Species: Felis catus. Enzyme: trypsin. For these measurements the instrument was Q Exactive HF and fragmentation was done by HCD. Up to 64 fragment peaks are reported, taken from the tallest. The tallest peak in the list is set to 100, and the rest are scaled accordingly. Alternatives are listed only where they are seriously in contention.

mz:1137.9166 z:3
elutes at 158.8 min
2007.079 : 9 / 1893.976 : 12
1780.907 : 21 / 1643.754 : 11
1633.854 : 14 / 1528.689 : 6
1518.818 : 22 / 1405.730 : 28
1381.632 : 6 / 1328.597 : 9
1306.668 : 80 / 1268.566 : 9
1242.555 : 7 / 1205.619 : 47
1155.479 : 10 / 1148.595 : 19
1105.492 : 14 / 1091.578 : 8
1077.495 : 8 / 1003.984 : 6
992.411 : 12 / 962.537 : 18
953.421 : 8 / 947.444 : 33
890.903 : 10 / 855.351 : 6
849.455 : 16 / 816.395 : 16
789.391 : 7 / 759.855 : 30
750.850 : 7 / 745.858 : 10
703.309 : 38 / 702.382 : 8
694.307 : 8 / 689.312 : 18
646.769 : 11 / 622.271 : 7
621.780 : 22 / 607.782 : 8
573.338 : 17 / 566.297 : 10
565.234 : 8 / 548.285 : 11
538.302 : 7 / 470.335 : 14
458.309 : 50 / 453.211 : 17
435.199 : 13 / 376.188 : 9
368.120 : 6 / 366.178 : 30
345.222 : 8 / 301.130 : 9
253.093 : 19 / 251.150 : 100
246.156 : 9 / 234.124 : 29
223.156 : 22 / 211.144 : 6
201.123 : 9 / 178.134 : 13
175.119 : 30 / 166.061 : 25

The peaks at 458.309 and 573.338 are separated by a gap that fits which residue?
With a residue mass of 115.027, aspartate (D) matches the gap of 115.029.

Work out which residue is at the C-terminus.
Residue: arginine (R).

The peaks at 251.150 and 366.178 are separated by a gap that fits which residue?
The step is 115.028; aspartate (D) has residue mass 115.027 and matches it.

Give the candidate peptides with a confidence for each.
LHDSISEEGHHYLIFDLVTGGELFEDIVAR
Confidence: very strong
Close rivals: nothing close

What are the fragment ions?
175.119 (y1 +R), 246.156 (y2 +A), 345.222 (y3 +V), 458.309 (y4 +I), 573.338 (y5 +D), 702.382 (y6 +E), 849.455 (y7 +F), 962.537 (y8 +L), 1091.578 (y9 +E), 1148.595 (y10 +G), 1205.619 (y11 +G), 1306.668 (y12 +T), 1405.730 (y13 +V), 1518.818 (y14 +L), 1633.854 (y15 +D), 1780.907 (y16 +F), 2007.079 (y18 +LI), 251.150 (b2 +LH), 366.178 (b3 +D), 453.211 (b4 +S), 566.297 (b5 +I), 1105.492 (b10), 1242.555 (b11 +H), 621.780 (b11(2+)), 703.309 (b12(2+) +Y), 759.855 (b13(2+) +L), 816.395 (b14(2+) +I), 947.444 (b16(2+) +FD), 1003.984 (b17(2+) +L), 435.199 (b4-H2O), 548.285 (b5-H2O), 694.307 (b12-H2O(2+)), 750.850 (b13-H2O(2+)), 223.156 (a2), 538.302 (a5), 1077.495 (a10), 201.123 (SI internal), 253.093 (HD internal), 301.130 (HY internal), 376.188 (IFD internal)